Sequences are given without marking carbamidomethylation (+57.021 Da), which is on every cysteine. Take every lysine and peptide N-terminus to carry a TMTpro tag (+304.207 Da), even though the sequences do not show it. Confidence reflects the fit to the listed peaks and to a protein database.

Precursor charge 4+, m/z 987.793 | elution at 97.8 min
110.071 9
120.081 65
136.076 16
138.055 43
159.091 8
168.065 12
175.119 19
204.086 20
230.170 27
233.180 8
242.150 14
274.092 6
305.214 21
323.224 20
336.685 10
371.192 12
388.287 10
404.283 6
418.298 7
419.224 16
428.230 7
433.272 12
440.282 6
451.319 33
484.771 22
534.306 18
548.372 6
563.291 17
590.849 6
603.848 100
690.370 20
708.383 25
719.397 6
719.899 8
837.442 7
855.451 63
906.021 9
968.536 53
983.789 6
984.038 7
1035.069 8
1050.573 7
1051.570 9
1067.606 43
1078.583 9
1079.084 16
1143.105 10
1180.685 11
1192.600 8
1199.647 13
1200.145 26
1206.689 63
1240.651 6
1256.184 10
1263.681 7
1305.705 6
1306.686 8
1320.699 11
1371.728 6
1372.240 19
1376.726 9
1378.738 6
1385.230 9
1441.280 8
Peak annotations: 120.081 [F immonium], 175.119 [y1], 242.150 [int(LQ)], 305.214 [tag ion], 371.192 [int(LQE)], 433.272 [b1], 563.291 [y5], 603.848 [y8²⁺], 690.370 [y13³⁺], 708.383 [b4], 719.397 [y14³⁺], 837.442 [b5-H2O], 855.451 [b5], 906.021 [y11²⁺], 968.536 [b6], 1035.069 [y13²⁺], 1050.573 [b7-NH3], 1067.606 [b7], 1078.583 [y14²⁺], 1079.084 [y14²⁺ M+1], 1143.105 [y15²⁺], 1180.685 [b8], 1199.647 [y16²⁺], 1200.145 [y16²⁺ M+1], 1206.689 [y8], 1256.184 [y17²⁺], 1305.705 [b18-NH3²⁺], 1320.699 [y18²⁺], 1371.728 [b19²⁺], 1372.240 [b19²⁺ M+1], 1378.738 [y10], 1441.280 [y20²⁺]
Sequence: QSTSFLVLQEILESEEKGDPNKPSGFR - confident
Mods: only the fixed ones; Formula: C157[13C]21H286N38[15N]6O55; Intensity explained: 65%; Bond coverage: 17 of 26; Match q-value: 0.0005; From protein: PDZ and LIM domain protein 1 (PDLIM1, O00151); Precursor neutral mass: 3947.143 Da

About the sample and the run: organism=Homo sapiens. Digest: trypsin. The peptide ions were fragmented by HCD; the mass spectrometer was Orbitrap Exploris 480.